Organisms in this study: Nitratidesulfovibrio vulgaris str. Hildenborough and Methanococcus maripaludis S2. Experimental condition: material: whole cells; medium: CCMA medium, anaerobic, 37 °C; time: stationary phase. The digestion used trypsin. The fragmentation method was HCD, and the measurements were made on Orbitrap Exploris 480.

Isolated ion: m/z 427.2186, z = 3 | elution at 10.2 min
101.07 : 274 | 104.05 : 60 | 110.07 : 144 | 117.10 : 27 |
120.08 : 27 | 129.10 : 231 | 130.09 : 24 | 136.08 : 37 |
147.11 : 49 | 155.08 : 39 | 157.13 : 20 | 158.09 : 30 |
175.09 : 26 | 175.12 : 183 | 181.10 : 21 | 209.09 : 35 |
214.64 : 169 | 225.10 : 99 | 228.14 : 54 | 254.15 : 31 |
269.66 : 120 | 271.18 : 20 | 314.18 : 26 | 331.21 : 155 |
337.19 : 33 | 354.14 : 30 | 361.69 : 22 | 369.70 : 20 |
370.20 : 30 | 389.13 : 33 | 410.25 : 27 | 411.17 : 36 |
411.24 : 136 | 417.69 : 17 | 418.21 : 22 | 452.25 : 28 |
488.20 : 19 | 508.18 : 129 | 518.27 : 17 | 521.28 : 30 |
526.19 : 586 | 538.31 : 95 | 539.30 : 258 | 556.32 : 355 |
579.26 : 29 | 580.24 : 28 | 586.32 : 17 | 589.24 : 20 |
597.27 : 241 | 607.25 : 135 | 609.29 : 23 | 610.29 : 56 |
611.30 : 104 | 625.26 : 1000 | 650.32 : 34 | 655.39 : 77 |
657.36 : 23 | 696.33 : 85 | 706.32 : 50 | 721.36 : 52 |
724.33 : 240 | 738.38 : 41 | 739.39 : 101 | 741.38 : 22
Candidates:
1) HSEGDVVQPGVR - 99%
Chemical formula: C53H86N18O19
Theoretical neutral mass: 1278.6317 Da
Precursor mass error: +1.8 ppm
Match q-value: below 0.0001
Source protein: Signal peptidase I (lepB, Q72E75)
Residues: 124-135
Protein's organism: Nitratidesulfovibrio vulgaris
Precursor neutral mass: 1278.634 Da
Residues whose order the peaks leave open: H1-S2, G10-V11
Interpreted peaks:
101.07 → imm Q
110.07 → imm H
155.08 → int. PG
158.09 → y1-NH3
175.12 → y1
214.64 → y4++
225.10 → b2
228.14 → int. VQ
254.15 → int. PGV
314.18 → y3-NH3
331.21 → y3
354.14 → b3
389.13 → int. SEGD
411.17 → b4
411.24 → y4-NH3
417.69 → b8-H2O++
508.18 → b5-H2O
526.19 → b5
539.30 → y5-NH3
556.32 → y5
597.27 → a6
607.25 → b6-H2O
625.26 → b6
655.39 → y6
696.33 → a7
706.32 → b7-H2O
724.33 → b7